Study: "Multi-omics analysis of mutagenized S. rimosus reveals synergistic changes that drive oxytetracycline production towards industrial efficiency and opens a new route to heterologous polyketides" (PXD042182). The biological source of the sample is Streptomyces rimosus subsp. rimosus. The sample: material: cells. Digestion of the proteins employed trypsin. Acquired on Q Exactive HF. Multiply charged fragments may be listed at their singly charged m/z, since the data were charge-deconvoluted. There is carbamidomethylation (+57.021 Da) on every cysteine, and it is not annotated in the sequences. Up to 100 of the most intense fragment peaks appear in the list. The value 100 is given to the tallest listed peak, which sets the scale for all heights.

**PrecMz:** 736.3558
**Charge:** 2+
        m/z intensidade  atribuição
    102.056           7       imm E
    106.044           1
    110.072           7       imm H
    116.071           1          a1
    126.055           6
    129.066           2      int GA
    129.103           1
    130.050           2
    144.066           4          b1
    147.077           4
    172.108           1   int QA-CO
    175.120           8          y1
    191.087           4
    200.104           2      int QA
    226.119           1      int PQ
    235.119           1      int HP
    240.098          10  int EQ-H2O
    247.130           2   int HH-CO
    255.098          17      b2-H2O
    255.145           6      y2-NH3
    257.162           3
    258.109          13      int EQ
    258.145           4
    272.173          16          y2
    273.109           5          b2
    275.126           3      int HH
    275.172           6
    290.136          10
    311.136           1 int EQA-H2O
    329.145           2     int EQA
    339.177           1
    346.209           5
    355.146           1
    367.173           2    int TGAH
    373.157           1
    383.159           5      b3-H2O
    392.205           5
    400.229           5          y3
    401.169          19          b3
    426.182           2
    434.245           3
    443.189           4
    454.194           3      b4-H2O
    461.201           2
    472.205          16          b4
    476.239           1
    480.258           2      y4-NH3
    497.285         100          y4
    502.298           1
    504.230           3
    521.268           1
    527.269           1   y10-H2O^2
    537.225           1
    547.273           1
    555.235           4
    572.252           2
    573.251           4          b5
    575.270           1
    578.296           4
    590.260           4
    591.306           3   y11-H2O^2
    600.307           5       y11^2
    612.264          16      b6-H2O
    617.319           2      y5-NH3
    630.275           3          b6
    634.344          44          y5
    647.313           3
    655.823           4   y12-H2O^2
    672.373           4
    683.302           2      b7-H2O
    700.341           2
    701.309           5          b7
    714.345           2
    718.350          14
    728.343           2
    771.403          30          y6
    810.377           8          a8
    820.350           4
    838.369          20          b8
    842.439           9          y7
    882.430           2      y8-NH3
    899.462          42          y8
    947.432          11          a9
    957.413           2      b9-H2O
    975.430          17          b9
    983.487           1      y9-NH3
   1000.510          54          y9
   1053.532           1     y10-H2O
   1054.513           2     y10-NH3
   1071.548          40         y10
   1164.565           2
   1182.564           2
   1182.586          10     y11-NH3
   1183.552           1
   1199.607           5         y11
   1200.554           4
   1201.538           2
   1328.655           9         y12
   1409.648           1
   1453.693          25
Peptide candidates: {"(+42.01)-TEQATGAHHPQPR": "high"}
Elemental formula: C61H94N22O21; Intensity explained: 80%; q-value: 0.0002; From protein: Acetolactate synthase (ilvB2, A0ABY3YXL5); Residues: 2-14; Neutral mass: 1470.697 Da; Stretches of unproven order: none